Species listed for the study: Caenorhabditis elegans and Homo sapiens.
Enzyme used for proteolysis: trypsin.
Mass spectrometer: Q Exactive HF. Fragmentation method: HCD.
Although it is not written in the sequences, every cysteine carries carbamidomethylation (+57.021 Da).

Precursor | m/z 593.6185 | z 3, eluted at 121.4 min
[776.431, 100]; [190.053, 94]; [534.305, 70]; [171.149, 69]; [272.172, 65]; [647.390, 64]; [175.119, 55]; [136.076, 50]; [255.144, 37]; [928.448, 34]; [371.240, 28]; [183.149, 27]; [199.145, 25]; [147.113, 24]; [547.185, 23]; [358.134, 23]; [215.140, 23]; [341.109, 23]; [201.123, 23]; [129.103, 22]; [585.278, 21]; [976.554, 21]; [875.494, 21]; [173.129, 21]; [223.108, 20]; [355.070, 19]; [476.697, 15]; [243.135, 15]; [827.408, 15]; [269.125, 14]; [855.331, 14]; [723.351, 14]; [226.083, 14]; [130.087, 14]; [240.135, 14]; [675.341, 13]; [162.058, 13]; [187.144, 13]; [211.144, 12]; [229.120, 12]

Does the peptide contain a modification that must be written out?
Yes, list acetylation on the N-terminus and oxidation on M1.

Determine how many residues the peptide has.
Its length is 15 residues.

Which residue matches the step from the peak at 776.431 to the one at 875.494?
The residue mass of valine (V) is 99.068, which matches the gap of 99.063.

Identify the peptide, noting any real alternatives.
(ac)-M(ox)QNDAGQTVELYVPR
How sure: confident

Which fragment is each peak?
y6: 776.431
b1: 190.053
y4: 534.305
y2: 272.172
y5: 647.390
y1: 175.119
Y immonium: 136.076
y2-NH3: 255.144
y3: 371.240
b4: 547.185
int QND: 358.134
int EL-CO: 215.140
int TV: 201.123
y8: 976.554
y7: 875.494
int TV-CO: 173.129
int EL: 243.135
a1: 162.058
int VE: 229.120

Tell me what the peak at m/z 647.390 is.
m/z 647.390, ion y5, the last 5 residues (LYVPR), charge 1+.

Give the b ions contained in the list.
b1 and b4.